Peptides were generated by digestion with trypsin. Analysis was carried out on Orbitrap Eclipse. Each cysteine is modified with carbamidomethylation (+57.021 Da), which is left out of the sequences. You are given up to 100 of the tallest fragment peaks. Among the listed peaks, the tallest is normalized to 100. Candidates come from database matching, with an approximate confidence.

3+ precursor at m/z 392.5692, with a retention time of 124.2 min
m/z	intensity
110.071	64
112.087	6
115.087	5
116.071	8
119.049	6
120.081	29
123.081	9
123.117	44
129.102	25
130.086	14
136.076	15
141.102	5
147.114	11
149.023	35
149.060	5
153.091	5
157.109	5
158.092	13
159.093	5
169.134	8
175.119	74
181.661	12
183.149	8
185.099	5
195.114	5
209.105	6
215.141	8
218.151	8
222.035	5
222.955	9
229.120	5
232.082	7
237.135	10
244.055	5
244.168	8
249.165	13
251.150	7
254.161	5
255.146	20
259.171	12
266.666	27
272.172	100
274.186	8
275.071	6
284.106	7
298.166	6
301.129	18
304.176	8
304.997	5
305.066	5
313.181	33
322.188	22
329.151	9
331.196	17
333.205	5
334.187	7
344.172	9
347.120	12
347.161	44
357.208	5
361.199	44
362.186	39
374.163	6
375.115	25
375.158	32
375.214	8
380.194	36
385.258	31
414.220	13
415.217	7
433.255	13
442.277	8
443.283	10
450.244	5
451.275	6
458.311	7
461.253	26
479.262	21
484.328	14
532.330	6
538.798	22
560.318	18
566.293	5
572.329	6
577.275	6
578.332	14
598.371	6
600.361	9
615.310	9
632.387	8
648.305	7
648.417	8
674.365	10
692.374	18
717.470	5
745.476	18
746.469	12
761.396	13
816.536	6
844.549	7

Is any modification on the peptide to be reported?
The answer is no.

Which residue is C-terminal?
R (arginine).

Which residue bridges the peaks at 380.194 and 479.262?
The difference is 99.068, which corresponds to valine (V), residue mass 99.068.

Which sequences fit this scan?
ELHVVNVLPR
Confidence: almost certain

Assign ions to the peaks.
110.071: Imm-H, 112.087: Imm-R-NH3, 157.109: y1-H2O, 158.092: y1-NH3, 175.119: y1, 215.141: a2, 254.161: y2-H2O, 255.146: y2-NH3, 272.172: y2, 362.186: b3-H2O, 380.194: b3, 385.258: y3, 450.244: int HVVN, 461.253: b4-H2O, 479.262: b4, 484.328: y4, 560.318: b5-H2O, 578.332: b5, 598.371: y5, 674.365: b6-H2O, 692.374: b6